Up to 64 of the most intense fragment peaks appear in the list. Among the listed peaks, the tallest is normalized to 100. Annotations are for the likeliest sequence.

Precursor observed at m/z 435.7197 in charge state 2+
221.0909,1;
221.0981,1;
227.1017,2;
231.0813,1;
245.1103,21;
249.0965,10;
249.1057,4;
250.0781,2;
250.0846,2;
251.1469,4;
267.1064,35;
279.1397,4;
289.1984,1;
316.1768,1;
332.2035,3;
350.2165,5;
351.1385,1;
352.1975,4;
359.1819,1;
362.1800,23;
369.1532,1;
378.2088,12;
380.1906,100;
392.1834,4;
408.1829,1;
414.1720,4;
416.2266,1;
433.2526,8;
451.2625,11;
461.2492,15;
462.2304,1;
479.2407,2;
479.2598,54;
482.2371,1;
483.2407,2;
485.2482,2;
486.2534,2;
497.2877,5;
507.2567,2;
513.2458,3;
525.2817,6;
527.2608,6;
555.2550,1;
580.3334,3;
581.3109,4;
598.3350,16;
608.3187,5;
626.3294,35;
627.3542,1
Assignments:
245.1103 y2+ +PE
392.1834 y3+ +F
267.1064 b2+ +EH
380.1906 b3+ +L
479.2598 b4+ +V
626.3294 b5+ +F
227.1017 y2-H2O+
249.0965 b2-H2O+
362.1800 b3-H2O+
461.2492 b4-H2O+
608.3187 b5-H2O+
352.1975 a3+
451.2625 a4+
598.3350 a5+
251.1469 HL internal
350.2165 HLV internal
497.2877 HLVF internal
Peptide: EHLVFPE
Probability correct: 0.90
Calculated monoisotopic mass: 869.4283 Da
Error: -4.0 ppm
Explained intensity: 80%
Bonds covered: 4 of 6
Source protein: Large ribosomal subunit protein uL5 (rplE, B8H4E6)
Neutral mass: 869.425 Da
Order not fixed by the main ion series: E1-H2, P6-E7

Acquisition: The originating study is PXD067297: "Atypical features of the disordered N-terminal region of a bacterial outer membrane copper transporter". Material from Caulobacter vibrioides NA1000 was analysed. The sample: strain: NA1000; medium: PYE. For digestion, trypsin was used. Run on timsTOF Pro.